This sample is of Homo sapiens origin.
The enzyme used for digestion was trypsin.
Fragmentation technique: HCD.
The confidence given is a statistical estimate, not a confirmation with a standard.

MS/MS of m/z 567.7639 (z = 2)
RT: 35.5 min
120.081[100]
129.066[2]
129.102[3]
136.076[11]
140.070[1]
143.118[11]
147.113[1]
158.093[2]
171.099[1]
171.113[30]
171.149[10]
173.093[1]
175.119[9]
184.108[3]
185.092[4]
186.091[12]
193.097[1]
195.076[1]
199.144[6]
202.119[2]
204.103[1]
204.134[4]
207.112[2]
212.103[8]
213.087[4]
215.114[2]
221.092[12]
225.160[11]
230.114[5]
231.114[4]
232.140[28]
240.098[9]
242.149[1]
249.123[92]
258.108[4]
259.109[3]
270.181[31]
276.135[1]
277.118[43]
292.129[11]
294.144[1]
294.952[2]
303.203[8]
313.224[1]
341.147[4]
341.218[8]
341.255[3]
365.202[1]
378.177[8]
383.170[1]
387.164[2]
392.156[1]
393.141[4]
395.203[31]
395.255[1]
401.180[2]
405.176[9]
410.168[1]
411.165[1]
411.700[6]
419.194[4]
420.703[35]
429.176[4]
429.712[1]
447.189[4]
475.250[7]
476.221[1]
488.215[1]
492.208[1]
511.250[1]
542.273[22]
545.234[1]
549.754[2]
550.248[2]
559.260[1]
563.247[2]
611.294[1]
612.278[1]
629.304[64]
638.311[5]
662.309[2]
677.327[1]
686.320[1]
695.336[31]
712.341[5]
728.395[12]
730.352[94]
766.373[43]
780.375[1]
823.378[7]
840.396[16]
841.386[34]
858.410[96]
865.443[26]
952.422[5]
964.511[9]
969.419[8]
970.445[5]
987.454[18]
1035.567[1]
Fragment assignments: 175.12 = y1 +R; 232.14 = y2 +G; 395.20 = y3 +Y; 542.27 = y4 +F; 629.30 = y5 +S; 730.35 = y6 +T; 858.41 = y7 +Q; 429.71 = y7^2+; 987.45 = y8 +Q(+0.98); 277.12 = b2 +FQ(+0.98); 405.18 = b3 +Q; 158.09 = y1-NH3; 215.11 = y2-NH3; 378.18 = y3-NH3; 611.29 = y5-H2O; 612.28 = y5-NH3; 712.34 = y6-H2O; 840.40 = y7-H2O; 841.39 = y7-NH3; 420.70 = y7-H2O^2+; 259.11 = b2-H2O; 387.16 = b3-H2O; 488.22 = b4-H2O; 249.12 = a2; 193.10 = int. YG-CO; 202.12 = int. QT-CO; 212.10 = int. QT-H2O; 221.09 = int. YG; 230.11 = int. QT; 258.11 = int. Q(+0.98)Q; 120.08 = imm(F); 136.08 = imm(Y)
Proposed peptide: FQ(+0.98)QTSFYGR - 99%
Molecular formula: C52H71N13O16
Calculated mass: 1133.5142 Da
Precursor error: -0.8 ppm
Protein match: Sideroflexin-5 (SFXN5, Q8TD22)
Location: 32-40
Organism: Homo sapiens
Precursor neutral mass: 1133.513 Da
Residues the ladder does not order: none